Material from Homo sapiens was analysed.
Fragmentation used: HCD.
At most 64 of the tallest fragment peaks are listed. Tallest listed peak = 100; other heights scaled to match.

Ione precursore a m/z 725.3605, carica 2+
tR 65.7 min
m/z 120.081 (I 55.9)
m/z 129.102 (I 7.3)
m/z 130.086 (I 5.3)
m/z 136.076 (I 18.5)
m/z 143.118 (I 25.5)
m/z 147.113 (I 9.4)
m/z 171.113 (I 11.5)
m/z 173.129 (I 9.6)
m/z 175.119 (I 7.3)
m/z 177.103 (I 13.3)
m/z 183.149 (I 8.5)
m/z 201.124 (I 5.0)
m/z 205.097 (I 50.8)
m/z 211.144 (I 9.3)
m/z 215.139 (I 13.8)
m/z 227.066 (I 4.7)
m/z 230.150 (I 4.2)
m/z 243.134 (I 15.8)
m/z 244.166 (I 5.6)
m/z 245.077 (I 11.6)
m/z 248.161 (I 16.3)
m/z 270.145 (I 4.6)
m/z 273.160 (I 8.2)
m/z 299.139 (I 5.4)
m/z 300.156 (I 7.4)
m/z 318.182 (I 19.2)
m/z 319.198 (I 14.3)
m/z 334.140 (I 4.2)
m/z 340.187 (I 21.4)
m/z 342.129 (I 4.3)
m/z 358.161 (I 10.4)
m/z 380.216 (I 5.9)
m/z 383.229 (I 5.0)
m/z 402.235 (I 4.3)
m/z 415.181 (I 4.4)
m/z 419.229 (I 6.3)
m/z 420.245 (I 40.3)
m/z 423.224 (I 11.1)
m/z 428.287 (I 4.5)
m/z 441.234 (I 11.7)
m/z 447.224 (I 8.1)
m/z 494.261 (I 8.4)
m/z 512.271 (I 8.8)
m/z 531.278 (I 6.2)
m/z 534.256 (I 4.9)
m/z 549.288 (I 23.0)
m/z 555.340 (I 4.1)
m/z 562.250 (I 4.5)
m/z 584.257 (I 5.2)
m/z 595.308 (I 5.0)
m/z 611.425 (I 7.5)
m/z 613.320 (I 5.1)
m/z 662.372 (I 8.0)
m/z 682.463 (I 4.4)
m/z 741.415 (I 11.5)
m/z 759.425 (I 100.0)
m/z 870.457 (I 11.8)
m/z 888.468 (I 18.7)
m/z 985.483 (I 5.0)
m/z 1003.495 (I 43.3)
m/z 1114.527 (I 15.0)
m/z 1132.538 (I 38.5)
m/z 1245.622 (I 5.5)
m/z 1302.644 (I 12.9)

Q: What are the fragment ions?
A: 120.081 [F immonium], 129.102 [y1-18], 130.086 [y1-17], 143.118 [int GL-28], 147.113 [y1], 171.113 [int GL], 177.103 [a2], 183.149 [int PL-28], 205.097 [b2], 211.144 [int PL], 215.139 [int LE-28], 227.066 [int ED-18], 230.150 [y2-18], 243.134 [int LE], 245.077 [int ED], 248.161 [y2], 300.156 [int GLE], 318.182 [b3], 319.198 [y3], 340.187 [int EPL], 342.129 [int DEP], 358.161 [int LED], 380.216 [y7^2], 402.235 [y4-18], 415.181 [int GLED], 419.229 [a4], 420.245 [y4], 441.234 [int PLET], 447.224 [b4], 512.271 [int PLETA], 531.278 [y5-18], 534.256 [a5], 549.288 [y5], 562.250 [b5], 613.320 [int PLETAT], 662.372 [y6], 741.415 [y7-18], 759.425 [y7], 870.457 [y8-18], 888.468 [y8], 985.483 [y9-18], 1003.495 [y9], 1114.527 [y10-18], 1132.538 [y10], 1245.622 [y11], 1302.644 [y12]

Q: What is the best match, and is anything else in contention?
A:
  FGLEDEPLETATK [almost certain, 99%]

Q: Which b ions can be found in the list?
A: b2, b3, b4 and b5.

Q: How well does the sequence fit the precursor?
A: The theoretical m/z is 725.3590, which gives an error of +2.0 ppm.